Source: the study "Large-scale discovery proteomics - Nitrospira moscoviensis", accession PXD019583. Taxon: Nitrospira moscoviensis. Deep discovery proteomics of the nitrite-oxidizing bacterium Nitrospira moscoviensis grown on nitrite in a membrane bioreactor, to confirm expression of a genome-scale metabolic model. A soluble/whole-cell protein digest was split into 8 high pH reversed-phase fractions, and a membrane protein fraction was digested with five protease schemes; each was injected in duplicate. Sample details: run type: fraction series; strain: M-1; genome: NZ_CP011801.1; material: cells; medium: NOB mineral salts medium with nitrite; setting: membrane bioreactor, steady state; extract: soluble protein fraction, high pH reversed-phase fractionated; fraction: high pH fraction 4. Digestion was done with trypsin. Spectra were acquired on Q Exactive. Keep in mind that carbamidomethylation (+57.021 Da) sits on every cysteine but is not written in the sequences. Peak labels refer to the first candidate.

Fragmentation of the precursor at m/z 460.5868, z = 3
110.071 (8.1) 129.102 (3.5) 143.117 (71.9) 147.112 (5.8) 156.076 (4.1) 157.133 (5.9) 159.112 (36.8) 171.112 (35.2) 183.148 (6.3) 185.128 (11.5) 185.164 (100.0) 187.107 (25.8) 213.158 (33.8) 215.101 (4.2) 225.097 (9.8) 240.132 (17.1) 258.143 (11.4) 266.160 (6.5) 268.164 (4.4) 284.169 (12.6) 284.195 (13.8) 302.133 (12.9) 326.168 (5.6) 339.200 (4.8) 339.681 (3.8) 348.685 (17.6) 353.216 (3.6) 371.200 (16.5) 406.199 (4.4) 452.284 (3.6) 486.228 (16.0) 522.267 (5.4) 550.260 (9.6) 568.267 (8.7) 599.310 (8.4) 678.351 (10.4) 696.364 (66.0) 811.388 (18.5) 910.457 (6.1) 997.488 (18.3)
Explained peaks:
185.16 a2
143.12 int(AV-CO)
696.36 y6
159.11 int(VS-CO)
171.11 int(AV)
213.16 b2
187.11 int(VS)
811.39 y7
997.49 y9
348.69 y6(2+)
240.13 int(AVS-H2O)
371.20 y3
486.23 y4
284.20 b3
302.13 int(SVD)
284.17 y2
185.13 int(IA)
258.14 int(AVS)
678.35 y6-H2O
225.10 int(SH)
550.26 int(PLDSH)
599.31 y5
110.07 imm. H
266.16 y2-H2O
910.46 y8
157.13 int(IA-CO)
147.11 y1
326.17 int(DPL)
406.20 y7(2+)
215.10 int(VD)
339.68 y6-H2O(2+)
452.28 b5-H2O
129.10 y1-H2O
What it could be:
1. VIAVSVDPLDSHK, firm
Chemical formula: C61H102N16O20 | Precursor error: -5.1 ppm | Intensity explained: 94% | From protein: Peroxiredoxin (bcp3, A0A0K2GCR5) | Residues: 66-78 | Order not shown by the fragments: V1-I2